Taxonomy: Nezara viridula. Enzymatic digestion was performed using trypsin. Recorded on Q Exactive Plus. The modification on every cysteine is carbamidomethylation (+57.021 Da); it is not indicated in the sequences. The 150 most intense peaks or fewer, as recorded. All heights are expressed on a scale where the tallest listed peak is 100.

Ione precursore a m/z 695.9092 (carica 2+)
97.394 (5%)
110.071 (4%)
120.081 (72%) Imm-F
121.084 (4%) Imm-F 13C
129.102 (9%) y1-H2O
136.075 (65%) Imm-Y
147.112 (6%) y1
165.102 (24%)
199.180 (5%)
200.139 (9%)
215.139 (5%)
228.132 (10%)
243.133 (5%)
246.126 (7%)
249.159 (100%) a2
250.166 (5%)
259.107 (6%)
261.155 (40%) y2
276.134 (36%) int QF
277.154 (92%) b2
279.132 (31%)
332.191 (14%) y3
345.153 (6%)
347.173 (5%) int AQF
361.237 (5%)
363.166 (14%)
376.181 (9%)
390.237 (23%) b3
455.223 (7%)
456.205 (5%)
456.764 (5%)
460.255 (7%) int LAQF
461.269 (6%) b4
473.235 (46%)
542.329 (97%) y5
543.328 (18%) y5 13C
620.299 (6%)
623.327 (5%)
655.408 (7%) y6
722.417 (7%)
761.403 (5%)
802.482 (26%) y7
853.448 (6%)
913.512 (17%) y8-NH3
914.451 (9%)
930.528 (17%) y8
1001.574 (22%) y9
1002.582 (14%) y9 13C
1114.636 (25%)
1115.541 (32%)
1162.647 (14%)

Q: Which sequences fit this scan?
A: YLLAQFIPIANK (prob. 0.99)

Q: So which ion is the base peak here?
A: The peak at m/z 249.159 is a2: the first 2 residues (YL), charge 1+, minus CO.

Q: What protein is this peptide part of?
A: Conserved oligomeric Golgi complex subunit 1 (NEZAVI_LOCUS5578, A0A9P0EIU5), residues 697 to 708.

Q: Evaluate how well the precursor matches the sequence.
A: The expected m/z is 695.9083, making the error +1.3 ppm.

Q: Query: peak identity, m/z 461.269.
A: Identity of m/z 461.269: b4 - the first 4 residues (YLLA), charge 1+.